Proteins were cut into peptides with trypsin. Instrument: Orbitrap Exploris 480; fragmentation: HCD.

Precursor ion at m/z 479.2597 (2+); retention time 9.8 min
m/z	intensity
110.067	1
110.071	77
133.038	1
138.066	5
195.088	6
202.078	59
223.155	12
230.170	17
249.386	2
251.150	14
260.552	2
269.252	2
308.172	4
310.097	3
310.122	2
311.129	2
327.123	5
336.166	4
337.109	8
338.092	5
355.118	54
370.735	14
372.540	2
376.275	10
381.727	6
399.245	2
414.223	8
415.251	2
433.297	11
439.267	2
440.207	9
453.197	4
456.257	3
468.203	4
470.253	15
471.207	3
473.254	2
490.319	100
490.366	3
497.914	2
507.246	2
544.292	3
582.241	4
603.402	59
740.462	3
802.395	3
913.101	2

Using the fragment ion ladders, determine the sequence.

Precursor record: m/z 479.2597 | charge 2+ | neutral mass 956.505 Da.

y ions: C-terminus first, starting mass water plus a proton (19.018):
y1 376.275: +357.257 = K(+229.16)
y2 433.297: +57.022 = G
y3 490.319: +57.022 = G
y4 603.402: +113.083 = L/I
y5 740.462: +137.060 = H
The whole peptide (MH+) lies 217.05 above the last y ion, matching a gap that fits C(+57.02) + G (order open)

b ions: N-terminus first, starting mass one proton (1.007):
b? 355.118: +354.111 = an open gap
b? 468.203: +113.085 = L/I
b? 582.241: +114.038 = perhaps N, or G + G
Last b ion to MH+ minus water: 357.26 = K(+229.16)

So far the sequence reads [217.05 Da]HLGGK[+229.1629], with masses in place of the unread parts. Each L may be isoleucine.

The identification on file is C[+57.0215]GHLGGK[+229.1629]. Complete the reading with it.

- C[+57.0215]G: calculated 217.052, observed 217.05
Total: 956.506 Da calculated, 956.505 Da from the precursor.

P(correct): 99%
Peaks accounted for: 110.071 is H immonium | 195.088 is internal GH | 223.155 is internal HL-CO | 230.170 is tag ion | 251.150 is internal HL | 308.172 is internal GHL | 327.123 is a3+ | 337.109 is b3-H2O+ | 355.118 is b3+ | 370.735 is y5++ | 376.275 is y1+ | 399.245 is y6++ | 433.297 is y2+ | 440.207 is a4+ | 468.203 is b4+ | 470.253 is parent-H2O++ | 490.319 is y3+ | 582.241 is b6+ | 603.402 is y4+ | 740.462 is y5+